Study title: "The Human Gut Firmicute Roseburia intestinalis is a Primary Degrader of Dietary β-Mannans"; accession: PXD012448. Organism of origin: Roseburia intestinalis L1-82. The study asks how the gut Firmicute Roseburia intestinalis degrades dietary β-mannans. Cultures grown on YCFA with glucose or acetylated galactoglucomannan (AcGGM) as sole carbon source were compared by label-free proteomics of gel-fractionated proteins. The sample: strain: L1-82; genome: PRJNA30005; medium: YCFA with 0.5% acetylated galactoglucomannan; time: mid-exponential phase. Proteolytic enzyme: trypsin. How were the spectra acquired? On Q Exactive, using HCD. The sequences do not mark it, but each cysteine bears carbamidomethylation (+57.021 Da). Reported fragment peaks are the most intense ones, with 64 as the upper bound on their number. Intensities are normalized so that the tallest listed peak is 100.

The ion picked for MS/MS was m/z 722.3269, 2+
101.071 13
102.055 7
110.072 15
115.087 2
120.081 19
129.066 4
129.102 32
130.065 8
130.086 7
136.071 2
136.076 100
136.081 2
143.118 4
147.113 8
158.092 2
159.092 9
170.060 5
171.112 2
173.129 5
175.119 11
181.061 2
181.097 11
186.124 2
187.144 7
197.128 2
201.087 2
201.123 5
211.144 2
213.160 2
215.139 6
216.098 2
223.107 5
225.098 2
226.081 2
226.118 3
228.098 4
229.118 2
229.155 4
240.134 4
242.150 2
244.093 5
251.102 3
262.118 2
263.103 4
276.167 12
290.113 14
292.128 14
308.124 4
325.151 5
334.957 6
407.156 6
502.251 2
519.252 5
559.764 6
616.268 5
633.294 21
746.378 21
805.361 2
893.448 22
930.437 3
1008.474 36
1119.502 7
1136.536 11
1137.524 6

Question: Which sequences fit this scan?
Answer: GSYQDFLNNETR
Assignment confidence: 99%
Runners-up: nothing close

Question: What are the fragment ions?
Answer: [(175.119, "y1"), (276.167, "y2"), (519.252, "y4"), (633.294, "y5"), (746.378, "y6"), (893.448, "y7"), (1008.474, "y8"), (1136.536, "y9"), (308.124, "b3"), (158.092, "y1-17"), (616.268, "y5-17"), (1119.502, "y9-17"), (559.764, "y9-18(2+)"), (290.113, "b3-18"), (216.098, "internal QD-28"), (223.107, "internal SY-28"), (244.093, "internal QD"), (251.102, "internal SY"), (263.103, "internal DF"), (292.128, "internal YQ"), (407.156, "internal YQD"), (101.071, "Imm-Q"), (102.055, "Imm-E"), (120.081, "Imm-F"), (136.076, "Imm-Y")]

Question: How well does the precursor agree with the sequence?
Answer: Compared with the calculated m/z (722.3286), the error amounts to -2.3 ppm.

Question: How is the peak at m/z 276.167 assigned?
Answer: The signal at m/z 276.167 is annotated y2: the last 2 residues (TR), charge 1+.

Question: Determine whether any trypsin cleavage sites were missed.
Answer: None present.